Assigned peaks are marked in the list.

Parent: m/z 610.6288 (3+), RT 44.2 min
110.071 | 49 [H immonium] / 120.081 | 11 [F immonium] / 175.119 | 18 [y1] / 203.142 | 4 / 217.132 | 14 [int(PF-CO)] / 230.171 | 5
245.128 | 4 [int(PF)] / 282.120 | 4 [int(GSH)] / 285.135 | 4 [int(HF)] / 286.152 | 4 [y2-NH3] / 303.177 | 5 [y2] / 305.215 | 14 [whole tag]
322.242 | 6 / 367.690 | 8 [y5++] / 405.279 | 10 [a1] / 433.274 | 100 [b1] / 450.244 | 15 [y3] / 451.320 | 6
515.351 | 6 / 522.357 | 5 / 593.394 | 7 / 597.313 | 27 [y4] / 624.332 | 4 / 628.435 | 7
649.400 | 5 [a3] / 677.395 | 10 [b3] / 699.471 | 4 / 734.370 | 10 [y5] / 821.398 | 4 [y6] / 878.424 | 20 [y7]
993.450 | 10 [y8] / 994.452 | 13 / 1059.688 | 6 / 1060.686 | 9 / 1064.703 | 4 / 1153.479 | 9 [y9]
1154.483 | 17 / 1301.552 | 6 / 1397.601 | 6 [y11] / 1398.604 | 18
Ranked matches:
  [TMTpro]-QPFC[Carbamidomethyl]DGSHFFQR	0.99
Monoisotopic mass: 1828.8640 Da | Precursor mass error: +0.3 ppm | Explained intensity: 74% | Bonds covered: 10 of 11 | Protein match: CDGSH iron-sulfur domain-containing protein 3, mitochondrial (CISD3, P0C7P0) | Protein's organism: Homo sapiens | Observed mass: 1828.865 Da | Residues whose order the peaks leave open: P2-F3

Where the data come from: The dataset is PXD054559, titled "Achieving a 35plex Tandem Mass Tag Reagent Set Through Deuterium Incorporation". The material is from Homo sapiens. Conditions of this sample: material: cells. The digest was prepared with trypsin. Fragmentation method: HCD.